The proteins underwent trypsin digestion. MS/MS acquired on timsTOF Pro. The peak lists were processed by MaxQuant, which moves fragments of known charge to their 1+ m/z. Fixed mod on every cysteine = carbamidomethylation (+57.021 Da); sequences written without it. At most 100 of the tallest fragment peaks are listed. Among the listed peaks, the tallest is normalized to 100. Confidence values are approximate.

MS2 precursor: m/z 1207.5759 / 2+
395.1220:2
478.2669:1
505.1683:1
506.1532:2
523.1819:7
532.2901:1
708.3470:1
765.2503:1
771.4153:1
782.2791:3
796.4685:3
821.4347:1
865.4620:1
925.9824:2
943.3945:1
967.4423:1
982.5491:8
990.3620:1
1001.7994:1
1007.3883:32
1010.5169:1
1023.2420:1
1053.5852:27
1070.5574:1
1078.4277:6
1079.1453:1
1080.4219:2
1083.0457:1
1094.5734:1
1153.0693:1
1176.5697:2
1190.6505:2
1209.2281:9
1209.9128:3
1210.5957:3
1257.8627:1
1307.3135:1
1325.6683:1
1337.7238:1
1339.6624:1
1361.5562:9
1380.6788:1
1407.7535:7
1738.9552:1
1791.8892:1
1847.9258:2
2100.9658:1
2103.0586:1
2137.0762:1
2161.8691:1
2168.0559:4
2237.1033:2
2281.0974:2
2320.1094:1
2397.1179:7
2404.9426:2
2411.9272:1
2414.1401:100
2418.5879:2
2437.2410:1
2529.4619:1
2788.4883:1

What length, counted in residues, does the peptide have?
Residues: 20.

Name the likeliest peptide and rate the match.
- SLLVVHFWAPWAPQCVQM(+15.99)ND [99%]

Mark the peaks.
395.1220 is y3; 505.1683 is y4-H2O; 506.1532 is y4-NH3; 523.1819 is y4; 765.2503 is y6-NH3; 782.2791 is y6; 796.4685 is b7; 943.3945 is y15-NH3^2; 982.5491 is b8; 990.3620 is y8-NH3; 1007.3883 is y8; 1010.5169 is b17^2; 1053.5852 is b9; 1078.4277 is y9; 1361.5562 is y11; 1407.7535 is b12; 2103.0586 is b18-CH4SO; 2281.0974 is b19; 2414.1401 is prec

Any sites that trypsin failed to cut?
No.

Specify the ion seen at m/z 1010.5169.
m/z 1010.5169 is identified as b17^2, representing the first 17 residues (SLLVVHFWAPWAPQCVQ), charge 2+.

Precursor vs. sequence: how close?
The mass error is +1.0 ppm, as the calculated m/z is 1207.5746.